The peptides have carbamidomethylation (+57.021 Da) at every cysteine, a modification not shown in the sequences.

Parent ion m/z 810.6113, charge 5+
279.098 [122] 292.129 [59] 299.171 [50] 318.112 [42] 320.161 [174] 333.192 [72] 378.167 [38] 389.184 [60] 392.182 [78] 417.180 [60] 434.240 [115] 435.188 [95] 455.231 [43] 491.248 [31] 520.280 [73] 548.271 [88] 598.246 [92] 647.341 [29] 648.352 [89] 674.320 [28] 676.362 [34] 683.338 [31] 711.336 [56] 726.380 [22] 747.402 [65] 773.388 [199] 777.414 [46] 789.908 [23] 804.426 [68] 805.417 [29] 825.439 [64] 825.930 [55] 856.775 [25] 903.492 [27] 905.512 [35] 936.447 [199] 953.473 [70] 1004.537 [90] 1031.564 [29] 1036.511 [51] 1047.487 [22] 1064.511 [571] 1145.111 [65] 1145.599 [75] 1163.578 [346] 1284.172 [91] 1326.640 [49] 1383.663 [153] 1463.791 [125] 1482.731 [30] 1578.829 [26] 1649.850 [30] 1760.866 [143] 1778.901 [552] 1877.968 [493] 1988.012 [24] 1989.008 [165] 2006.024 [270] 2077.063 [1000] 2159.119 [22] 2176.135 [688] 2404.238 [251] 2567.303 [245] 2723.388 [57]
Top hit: MEGVKEVYQVYGVYDIVAQVEADAMEKVKETITWK
Conf.: almost certain
Alternative assignments: n/a
Modifications: none | Intensity explained: 85% | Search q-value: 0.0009
Annotation:
279.098 → internal YD
292.129 → internal YQ
299.171 → internal VAQ
318.112 → b3
320.161 → internal VYG
333.192 → y2
378.167 → internal VYD
389.184 → a4
392.182 → internal EVY
417.180 → b4
434.240 → y3
435.188 → internal GVYD
491.248 → internal VYDI
520.280 → internal KEVY
674.320 → b6
773.388 → b7
777.414 → y6
789.908 → y13++
825.439 → y14++
905.512 → y7
936.447 → b8
1036.511 → a9
1047.487 → b9-NH3
1064.511 → b9
1145.111 → y20++
1163.578 → b10
1326.640 → b11
1383.663 → b12
1463.791 → y12
1482.731 → b13
1578.829 → y13
1649.850 → y14
1778.901 → y15
1877.968 → y16
1988.012 → y17-H2O
1989.008 → y17-NH3
2006.024 → y17
2077.063 → y18
2159.119 → y19-NH3
2176.135 → y19
2404.238 → y21
2567.303 → y22
2723.388 → y24

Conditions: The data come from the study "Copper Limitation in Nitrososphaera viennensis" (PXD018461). The sample analysed here came from Nitrososphaera viennensis EN76. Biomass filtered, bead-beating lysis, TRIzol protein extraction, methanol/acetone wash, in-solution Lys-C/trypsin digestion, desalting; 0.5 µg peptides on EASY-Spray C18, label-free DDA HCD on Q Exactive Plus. Experimental condition: strain: EN76; material: cells; treatment: copper limitation (TETA chelator); time: 13 days; extract: TRIzol protein extract. The protease here was trypsin. Instrument for these spectra: Q Exactive Plus. Multiply charged fragments may be listed at their singly charged m/z, since the data were charge-deconvoluted.